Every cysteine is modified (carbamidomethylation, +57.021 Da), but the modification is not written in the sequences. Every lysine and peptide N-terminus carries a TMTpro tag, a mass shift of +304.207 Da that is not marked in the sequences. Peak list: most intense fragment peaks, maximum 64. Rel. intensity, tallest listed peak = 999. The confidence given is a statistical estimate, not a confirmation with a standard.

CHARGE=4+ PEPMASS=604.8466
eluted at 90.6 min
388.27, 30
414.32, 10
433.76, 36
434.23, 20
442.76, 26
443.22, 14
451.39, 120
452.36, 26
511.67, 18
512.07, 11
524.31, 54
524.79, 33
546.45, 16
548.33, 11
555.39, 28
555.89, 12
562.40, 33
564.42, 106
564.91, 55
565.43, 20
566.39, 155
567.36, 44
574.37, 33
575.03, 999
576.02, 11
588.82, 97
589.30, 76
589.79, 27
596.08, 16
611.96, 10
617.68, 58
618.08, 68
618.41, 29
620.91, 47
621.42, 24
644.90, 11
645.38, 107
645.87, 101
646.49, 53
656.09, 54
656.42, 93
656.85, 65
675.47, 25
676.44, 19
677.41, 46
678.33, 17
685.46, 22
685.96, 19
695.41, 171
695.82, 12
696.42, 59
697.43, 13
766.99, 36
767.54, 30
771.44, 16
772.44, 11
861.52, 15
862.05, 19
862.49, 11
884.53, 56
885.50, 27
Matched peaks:
y1 451.39
y2 566.39
y3 695.41
y4 2+ 564.42
y6 2+ 685.46
y7 2+ 766.99
b5 884.53
b7 2+ 588.82
b8 2+ 645.38
b9 3+ 575.03
y1 M+1 452.36
y2 M+1 567.36
b5 M+1 885.50
Best match: MYATIYELKEDK - high
Modifications: only the fixed ones | Chemical formula: C92[13C]21H181N17[15N]6O31S | Calculated mass: 2415.3541 Da | Precursor error: +1.3 ppm | Explained intensity: 56% | Neutral mass: 2415.357 Da | Residues whose order the peaks leave open: M1-I5

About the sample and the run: Taxon: Macaca mulatta. Adult male rhesus macaques consumed daily THC edibles with stepwise dose increases, then stopped THC; each animal served as its own control. Seminal fluid was sampled before THC, at moderate and heavy THC doses, and after discontinuation, and compared by TMT quantitative proteomics. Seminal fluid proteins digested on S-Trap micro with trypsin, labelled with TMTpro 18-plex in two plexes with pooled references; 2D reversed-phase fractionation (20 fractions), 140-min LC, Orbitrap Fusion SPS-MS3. Conditions of this sample: run type: fraction series; material: seminal fluid; mixed conditions: pre-THC, moderate THC, heavy THC and post-discontinuation samples plus pooled reference. Proteolysis: trypsin. Run on Orbitrap Fusion. Expect fragment mass errors of up to 0.5 m/z.